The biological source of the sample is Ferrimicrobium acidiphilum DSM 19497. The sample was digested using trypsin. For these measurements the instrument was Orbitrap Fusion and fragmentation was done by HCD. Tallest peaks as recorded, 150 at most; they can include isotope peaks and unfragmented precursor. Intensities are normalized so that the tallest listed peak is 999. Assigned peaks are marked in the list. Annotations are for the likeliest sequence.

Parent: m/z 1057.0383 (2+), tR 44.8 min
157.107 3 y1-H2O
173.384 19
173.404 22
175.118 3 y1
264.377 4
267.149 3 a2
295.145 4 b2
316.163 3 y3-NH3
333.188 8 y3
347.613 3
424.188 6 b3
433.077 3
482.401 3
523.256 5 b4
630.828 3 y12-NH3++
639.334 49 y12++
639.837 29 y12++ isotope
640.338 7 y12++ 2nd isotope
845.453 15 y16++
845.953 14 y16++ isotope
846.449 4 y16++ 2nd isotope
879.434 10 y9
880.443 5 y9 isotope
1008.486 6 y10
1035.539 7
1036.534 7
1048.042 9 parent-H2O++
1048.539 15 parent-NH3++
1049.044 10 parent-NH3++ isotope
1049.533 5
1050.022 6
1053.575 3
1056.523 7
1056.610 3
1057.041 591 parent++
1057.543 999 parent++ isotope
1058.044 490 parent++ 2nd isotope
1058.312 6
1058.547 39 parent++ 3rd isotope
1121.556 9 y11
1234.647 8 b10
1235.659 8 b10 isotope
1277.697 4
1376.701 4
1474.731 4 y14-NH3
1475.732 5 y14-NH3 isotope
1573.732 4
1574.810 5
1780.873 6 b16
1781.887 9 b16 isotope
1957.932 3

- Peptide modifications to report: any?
  Modifications to report: none.

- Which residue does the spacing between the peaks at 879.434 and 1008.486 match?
  The spacing of 129.052 matches glutamate (E), whose residue mass is 129.043.

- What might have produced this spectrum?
  FFEVVVDRLEAAGFAETGR
ID confidence: 0.99
Also possible: none found

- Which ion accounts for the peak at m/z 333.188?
  m/z 333.188 is identified as y3, representing the last 3 residues (TGR), charge 1+.

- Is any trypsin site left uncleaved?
  Missed after R8; count 1.

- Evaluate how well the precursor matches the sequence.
  The error is -0.9 ppm, given a calculated m/z of 1057.0393.

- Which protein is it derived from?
  Glucose-6-phosphate 1-dehydrogenase (zwf1, A0A0D8FXE6), residues 113 to 131.